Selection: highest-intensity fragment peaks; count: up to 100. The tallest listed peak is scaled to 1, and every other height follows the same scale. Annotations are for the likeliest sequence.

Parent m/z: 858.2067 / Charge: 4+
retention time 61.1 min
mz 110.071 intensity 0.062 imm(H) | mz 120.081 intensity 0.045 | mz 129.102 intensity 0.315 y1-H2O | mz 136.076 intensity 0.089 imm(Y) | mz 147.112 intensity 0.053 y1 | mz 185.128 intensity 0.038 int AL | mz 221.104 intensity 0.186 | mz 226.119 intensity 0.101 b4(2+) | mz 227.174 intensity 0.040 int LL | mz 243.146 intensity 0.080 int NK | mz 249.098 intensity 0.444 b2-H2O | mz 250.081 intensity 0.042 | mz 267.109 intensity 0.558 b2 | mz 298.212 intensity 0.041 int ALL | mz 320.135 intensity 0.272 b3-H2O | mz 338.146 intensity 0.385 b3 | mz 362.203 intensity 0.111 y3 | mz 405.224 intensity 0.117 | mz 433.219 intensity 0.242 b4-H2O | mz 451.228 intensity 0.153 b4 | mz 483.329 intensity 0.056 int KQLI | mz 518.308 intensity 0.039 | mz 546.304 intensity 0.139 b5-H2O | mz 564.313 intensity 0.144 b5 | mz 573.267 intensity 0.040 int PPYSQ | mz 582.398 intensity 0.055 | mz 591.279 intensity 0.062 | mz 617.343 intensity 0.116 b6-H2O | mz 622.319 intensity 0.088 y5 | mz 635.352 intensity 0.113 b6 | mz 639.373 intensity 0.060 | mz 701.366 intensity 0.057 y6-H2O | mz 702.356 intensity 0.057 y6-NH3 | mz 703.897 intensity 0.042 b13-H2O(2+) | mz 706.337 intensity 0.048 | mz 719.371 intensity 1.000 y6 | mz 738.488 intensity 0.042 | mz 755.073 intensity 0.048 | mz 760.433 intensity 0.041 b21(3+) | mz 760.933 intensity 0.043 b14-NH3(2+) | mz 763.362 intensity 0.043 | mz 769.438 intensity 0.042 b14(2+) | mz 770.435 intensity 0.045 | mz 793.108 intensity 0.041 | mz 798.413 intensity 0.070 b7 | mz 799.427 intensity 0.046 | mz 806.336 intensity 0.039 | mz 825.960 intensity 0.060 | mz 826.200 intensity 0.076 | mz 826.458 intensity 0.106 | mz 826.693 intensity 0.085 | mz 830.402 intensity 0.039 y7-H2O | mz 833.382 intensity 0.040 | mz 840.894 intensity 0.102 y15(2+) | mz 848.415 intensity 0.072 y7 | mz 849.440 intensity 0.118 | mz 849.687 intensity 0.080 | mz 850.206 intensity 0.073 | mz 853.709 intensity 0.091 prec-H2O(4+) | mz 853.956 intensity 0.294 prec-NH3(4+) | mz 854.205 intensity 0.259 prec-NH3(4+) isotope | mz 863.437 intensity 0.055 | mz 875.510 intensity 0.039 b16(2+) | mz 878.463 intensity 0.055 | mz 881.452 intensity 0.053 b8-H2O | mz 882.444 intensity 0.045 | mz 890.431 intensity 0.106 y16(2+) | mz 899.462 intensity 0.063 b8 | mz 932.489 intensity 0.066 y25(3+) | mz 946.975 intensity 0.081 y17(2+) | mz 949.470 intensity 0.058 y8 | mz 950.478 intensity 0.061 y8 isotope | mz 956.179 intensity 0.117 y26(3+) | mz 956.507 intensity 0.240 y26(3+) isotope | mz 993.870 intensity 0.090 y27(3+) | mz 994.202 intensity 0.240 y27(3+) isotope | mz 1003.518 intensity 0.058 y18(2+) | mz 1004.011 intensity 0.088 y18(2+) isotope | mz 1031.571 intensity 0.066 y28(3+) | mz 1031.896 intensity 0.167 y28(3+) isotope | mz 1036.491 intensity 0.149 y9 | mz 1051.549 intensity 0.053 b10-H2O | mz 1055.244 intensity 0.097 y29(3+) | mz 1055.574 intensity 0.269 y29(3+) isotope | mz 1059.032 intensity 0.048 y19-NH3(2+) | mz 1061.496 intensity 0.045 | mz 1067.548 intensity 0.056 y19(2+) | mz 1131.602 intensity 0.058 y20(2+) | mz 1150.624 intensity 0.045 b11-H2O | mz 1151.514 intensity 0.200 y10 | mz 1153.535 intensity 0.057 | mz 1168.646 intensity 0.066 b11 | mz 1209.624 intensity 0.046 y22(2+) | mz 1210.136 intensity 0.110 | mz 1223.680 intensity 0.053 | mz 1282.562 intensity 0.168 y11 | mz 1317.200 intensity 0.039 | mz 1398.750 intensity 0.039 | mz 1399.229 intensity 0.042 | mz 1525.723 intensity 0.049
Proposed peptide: EHALLAYTLGVKQLIVGVNKMDSTEPPYSQK, probability 99%
Elemental formula: C154H249N39O47S; Precursor error: -1.1 ppm; Intensity explained: 80%; Neutral mass: 3428.798 Da; Order not shown by the fragments: E1-H2, G10-V11, G17-K20, P27-Y28, S29-Q30

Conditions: Sample species: Homo sapiens. Protease used: trypsin. Method used for fragmentation: HCD.